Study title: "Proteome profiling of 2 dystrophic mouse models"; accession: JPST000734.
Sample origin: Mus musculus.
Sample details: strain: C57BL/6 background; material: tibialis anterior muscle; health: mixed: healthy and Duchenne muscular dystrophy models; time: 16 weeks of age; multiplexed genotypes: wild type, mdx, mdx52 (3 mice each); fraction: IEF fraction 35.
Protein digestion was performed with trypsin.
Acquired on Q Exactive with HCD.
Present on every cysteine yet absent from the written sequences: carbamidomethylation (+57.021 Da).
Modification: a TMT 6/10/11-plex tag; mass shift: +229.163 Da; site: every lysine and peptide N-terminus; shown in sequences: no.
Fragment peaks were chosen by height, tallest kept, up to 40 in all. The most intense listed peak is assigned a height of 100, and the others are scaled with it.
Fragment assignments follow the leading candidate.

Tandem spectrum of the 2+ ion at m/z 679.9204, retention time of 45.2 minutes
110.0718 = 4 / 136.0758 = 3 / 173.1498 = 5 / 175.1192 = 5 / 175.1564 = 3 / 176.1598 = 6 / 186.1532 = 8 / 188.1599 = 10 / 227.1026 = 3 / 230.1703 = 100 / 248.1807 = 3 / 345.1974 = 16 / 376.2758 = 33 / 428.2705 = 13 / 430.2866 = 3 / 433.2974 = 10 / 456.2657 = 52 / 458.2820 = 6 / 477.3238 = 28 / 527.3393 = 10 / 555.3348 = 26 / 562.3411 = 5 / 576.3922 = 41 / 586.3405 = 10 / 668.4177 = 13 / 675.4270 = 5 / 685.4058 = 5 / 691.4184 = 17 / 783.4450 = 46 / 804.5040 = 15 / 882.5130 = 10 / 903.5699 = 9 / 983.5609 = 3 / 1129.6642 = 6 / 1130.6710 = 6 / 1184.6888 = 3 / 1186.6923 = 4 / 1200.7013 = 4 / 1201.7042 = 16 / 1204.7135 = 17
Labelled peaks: 376.2758 y_1 | 477.3238 y_2 | 576.3922 y_3 | 691.4184 y_4 | 804.5040 y_5 | 903.5699 y_6 | 456.2657 b_2 | 555.3348 b_3 | 668.4177 b_4 | 783.4450 b_5 | 882.5130 b_6 | 983.5609 b_7 | 428.2705 a_2 | 527.3393 a_3 | 230.1703 tag ion
Rank 1: PEVLDVTK, probability 0.99
Modified residues: only the fixed ones
Formula: C56[13C]8H109N11[15N]2O18
From protein: Titin (Ttn, A2ASS6)
Position in protein: 32125-32132
Species: Mus musculus
Specificity: one end was not made by the enzyme